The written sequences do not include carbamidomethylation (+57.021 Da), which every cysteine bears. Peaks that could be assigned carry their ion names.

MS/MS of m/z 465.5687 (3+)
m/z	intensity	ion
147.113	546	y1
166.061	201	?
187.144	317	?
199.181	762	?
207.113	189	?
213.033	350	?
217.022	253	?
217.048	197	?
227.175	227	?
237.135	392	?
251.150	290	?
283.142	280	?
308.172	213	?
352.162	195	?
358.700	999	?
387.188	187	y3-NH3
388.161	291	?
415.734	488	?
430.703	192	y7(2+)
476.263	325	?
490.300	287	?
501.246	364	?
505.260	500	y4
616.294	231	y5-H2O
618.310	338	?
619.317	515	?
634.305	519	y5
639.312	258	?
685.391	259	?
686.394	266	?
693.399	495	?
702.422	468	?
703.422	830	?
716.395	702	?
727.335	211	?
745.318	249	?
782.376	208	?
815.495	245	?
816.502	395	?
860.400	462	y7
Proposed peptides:
#1 NGLHLPEETQEK: 0.90
Mods: none; Calculated mass: 1393.6838 Da; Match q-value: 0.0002; Source protein: Thimet oligopeptidase (THOP1, Q1JPJ8); Protein's organism: Bos taurus; Measured neutral mass: 1393.684 Da; Order taken from the database: N1-L5, P6-E7, T9-E11

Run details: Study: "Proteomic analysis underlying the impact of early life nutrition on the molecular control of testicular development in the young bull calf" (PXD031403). Organism: Bos taurus. Conditions of this sample: material: testes parenchyma. Proteins were digested with trypsin. Which instrument and fragmentation? Q Exactive and HCD.